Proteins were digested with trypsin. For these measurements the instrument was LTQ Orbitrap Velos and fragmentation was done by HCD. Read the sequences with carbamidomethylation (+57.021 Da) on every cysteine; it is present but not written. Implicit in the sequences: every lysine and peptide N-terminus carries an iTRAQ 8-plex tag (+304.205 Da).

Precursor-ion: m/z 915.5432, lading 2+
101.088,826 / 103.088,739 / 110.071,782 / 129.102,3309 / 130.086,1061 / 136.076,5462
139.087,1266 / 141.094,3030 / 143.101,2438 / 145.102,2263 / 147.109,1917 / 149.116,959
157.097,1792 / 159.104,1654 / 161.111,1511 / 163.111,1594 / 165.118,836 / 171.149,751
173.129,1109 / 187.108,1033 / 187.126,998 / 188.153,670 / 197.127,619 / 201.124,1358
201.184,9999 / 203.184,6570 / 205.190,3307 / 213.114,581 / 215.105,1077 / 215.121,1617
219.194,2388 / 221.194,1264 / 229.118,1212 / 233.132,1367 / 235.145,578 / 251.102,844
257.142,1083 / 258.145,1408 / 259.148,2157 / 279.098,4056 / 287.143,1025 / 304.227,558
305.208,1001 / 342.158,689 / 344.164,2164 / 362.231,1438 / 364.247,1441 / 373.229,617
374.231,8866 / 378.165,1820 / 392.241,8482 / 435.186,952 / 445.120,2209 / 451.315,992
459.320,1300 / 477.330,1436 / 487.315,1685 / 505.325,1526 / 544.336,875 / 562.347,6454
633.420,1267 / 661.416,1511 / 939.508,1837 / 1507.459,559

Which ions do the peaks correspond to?
451.315 y1, 392.241 b1, 505.325 b2, 562.347 b3, 661.416 b4, 939.508 b6, 487.315 b2-H2O, 544.336 b3-H2O, 364.247 a1, 477.330 a2, 633.420 a4, 378.165 int. VYD, 435.186 int. GVYD, 136.076 immonium Y, 305.208 whole tag

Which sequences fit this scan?
SIGVYDVVELK
P(correct): 99%
Alternative assignments: -

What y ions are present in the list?
y1.

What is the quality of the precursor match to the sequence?
Using the theoretical m/z of 915.5453, one obtains an error of -2.3 ppm.

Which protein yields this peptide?
Cleavage and polyadenylation specificity factor subunit 7 (Cpsf7, Q5XI29, Rattus norvegicus), residues 104 to 114 (shared; other genes: 1).

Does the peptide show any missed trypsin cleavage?
No, none.